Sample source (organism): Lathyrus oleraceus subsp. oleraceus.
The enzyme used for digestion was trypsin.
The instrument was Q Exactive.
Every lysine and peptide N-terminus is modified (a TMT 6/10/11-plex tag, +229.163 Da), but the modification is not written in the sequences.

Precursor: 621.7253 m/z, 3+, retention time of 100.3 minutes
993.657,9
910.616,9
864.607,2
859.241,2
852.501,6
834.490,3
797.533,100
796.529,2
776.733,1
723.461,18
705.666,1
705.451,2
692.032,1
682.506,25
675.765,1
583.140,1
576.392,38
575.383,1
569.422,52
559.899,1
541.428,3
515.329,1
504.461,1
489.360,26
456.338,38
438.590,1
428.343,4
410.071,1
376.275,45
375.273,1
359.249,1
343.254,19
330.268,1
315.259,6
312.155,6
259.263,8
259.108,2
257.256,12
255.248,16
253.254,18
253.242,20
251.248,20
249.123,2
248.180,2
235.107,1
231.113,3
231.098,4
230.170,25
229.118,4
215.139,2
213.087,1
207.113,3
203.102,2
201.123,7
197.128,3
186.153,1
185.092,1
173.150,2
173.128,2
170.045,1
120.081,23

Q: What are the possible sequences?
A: LLLLDLTEFSLK [secure, 99%]

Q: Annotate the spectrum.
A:
376.275  y1
489.360  y2
576.392  y3
723.461  y4
852.501  y5
343.254  b1
456.338  b2
569.422  b3
682.506  b4
797.533  b5
910.616  b6
359.249  y1-NH3
705.451  y4-H2O
834.490  y5-H2O
993.657  b7-H2O
315.259  a1
428.343  a2
541.428  a3
173.128  internal-SL-CO
197.128  internal-LT-H2O
201.123  internal-SL
203.102  internal-TE-CO
207.113  internal-FS-CO
213.087  internal-TE-H2O
215.139  internal-LT
229.118  internal-LD
231.098  internal-TE
235.107  internal-FS
120.081  F immonium
230.170  intact tag

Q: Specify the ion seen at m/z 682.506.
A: At m/z 682.506 the ion is b4, which denotes the first 4 residues (LLLL), charge 1+.

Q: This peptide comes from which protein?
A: AAA+ ATPase domain-containing protein (KIW84_070795, A0A9D4VH48, Pisum sativum), residues 135 to 146.

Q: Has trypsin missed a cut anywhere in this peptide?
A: Missed sites: 0.

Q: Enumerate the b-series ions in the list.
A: b1, b2, b3, b4, b5 and b6.